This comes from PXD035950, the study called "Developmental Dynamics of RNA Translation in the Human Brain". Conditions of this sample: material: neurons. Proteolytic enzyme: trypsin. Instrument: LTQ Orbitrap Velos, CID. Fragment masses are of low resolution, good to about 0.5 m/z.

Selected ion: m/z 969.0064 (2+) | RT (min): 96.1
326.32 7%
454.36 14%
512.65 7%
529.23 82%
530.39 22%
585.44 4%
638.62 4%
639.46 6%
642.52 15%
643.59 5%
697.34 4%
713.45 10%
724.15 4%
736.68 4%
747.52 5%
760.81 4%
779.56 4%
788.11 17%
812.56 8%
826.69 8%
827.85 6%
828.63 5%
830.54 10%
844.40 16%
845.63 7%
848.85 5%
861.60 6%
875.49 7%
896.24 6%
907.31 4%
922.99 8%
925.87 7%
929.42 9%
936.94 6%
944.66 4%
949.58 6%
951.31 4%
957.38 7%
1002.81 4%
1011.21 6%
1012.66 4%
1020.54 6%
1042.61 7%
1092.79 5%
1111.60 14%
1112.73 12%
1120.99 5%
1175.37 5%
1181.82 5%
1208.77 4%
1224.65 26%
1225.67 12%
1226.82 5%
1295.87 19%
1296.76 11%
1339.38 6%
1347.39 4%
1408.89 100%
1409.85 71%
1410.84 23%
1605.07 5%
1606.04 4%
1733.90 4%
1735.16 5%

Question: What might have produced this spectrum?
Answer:
1. SVHPYEVAEVIALPVEQG (confident, 99%)

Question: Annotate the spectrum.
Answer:
529.23	y5
530.39	y5 M+1
642.52	y6
643.59	y6 M+1
713.45	b6 or y7
812.56	b7
826.69	y8
1012.66	b9
1111.60	b10
1112.73	b10 M+1
1224.65	b11 or y12
1295.87	b12
1296.76	b12 M+1
1408.89	b13
1409.85	b13 M+1
1605.07	b15
1606.04	b15 M+1

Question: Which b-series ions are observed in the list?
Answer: b7, b9, b10, b12, b13 and b15.

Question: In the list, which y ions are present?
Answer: y5, y6 and y8.